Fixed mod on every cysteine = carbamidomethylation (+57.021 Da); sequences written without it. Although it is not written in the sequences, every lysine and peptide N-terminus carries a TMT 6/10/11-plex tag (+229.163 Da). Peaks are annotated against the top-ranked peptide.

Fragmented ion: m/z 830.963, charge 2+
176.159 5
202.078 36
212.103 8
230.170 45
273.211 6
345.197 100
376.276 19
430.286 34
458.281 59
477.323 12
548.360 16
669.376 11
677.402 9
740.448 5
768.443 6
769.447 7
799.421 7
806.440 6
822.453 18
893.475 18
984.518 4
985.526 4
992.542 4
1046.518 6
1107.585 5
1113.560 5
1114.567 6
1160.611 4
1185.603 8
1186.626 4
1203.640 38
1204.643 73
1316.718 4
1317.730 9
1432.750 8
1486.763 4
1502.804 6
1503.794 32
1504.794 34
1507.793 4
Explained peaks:
internal PN: 212.103
cleaved tag: 230.170
b1+: 345.197
y1+: 376.276
a2+: 430.286
b2+: 458.281
y2+: 477.323
y3+: 548.360
b4+: 669.376
y4+: 677.402
a5+: 740.448
b5+: 768.443
y5+: 806.440
precursor-NH3++: 822.453
y6+: 893.475
b7+: 984.518
b7+ isotope: 985.526
y7+: 992.542
b8+: 1113.560
b8+ isotope: 1114.567
y9+: 1203.640
y10+: 1316.718
Best match: DIPNVSEEATK (prob. 0.99)
Molecular formula: C66[13C]8H123N15[15N]2O25 | Calculated monoisotopic mass: 1659.9085 Da | Cleavages seen: 9 of 10 | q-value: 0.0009 | Residues the ladder does not order: P3-N4

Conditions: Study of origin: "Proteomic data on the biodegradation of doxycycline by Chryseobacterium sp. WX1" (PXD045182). Material from Chryseobacterium sp. P567 was analysed. Experimental condition: strain: WX1; material: cells; time: 24 h; medium: doxycycline degradation medium. The proteins underwent trypsin digestion. Fragmentation: HCD; instrument: Orbitrap Exploris 480.